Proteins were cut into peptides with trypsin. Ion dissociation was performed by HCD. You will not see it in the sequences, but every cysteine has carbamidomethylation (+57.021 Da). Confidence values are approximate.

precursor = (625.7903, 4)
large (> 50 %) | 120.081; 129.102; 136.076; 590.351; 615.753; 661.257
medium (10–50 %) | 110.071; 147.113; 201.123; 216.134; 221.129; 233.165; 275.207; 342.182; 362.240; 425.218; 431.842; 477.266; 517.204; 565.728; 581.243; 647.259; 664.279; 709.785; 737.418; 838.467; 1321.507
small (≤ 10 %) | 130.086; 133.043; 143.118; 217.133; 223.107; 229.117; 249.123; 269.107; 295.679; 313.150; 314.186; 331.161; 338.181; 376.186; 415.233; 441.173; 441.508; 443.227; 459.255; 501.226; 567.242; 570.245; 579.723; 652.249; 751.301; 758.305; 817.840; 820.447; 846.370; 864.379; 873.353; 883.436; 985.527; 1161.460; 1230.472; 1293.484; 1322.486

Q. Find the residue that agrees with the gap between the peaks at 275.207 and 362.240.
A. A residue mass of 87.032, that of serine (S), matches the observed gap of 87.033.

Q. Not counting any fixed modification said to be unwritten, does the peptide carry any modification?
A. Affirmative: deamidation on N17.

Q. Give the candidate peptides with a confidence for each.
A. {"YSEHFSIHCCPPFTFLN(deam)SKK": "99%"}

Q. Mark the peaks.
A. b10^2+ (661.26); immonium F (120.08); y1-18 (129.10); immonium Y (136.08); y5 (590.35); y4 (477.27); y6 (737.42); y3 (362.24); y7 (838.47); b5 (664.28); b11^2+ (709.79); SK internal (216.13); FT-28 internal (221.13); immonium H (110.07); y2 (275.21); SI internal (201.12); b10 (1321.51); PPF internal (342.18); y1 (147.11); b9^2+ (581.24); b4 (517.20); b12^2+ (758.31); b10^3+ isotope (441.51); b7-18 (846.37); b14-18^2+ (873.35); N(deam)SK internal (331.16); b8^2+ (501.23); y5^2+ (295.68); y4-18 (459.26); N(deam)SK-18 internal (313.15); b6 (751.30); immonium C(cam) (133.04); FT internal (249.12); b10^3+ (441.17); b7 (864.38); y8 (985.53); a2 (223.11); b10-18^2+ (652.25); SIH internal (338.18); FLN(deam) internal (376.19); y7-18 (820.45); PPFT internal (443.23); y1-17 (130.09); LN(deam) internal (229.12)